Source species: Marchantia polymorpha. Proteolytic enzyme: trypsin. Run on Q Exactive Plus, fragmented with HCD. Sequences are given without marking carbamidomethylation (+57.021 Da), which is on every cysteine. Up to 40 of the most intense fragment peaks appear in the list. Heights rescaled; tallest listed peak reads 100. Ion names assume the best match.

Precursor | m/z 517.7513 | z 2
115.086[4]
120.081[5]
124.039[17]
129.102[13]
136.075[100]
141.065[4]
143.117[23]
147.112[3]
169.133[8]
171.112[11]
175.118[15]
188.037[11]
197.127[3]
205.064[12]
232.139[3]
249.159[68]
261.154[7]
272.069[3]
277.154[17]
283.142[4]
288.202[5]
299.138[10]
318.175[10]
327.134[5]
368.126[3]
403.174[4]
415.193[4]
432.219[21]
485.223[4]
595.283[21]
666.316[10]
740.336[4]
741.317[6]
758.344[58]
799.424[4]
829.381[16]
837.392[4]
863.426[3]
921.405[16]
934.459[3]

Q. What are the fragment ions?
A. {"y1-H2O": 129.102, "imm Y": 136.075, "y1": 147.112, "a2": 249.159, "y2": 261.154, "b2": 277.154, "int. YY-CO": 299.138, "y3": 318.175, "int. YY": 327.134, "y4-NH3": 415.193, "y4": 432.219, "y5": 595.283, "y6-NH3": 741.317, "y6": 758.344, "y7": 921.405}

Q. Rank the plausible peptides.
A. LYYYNGNK
Chance of being right: 99%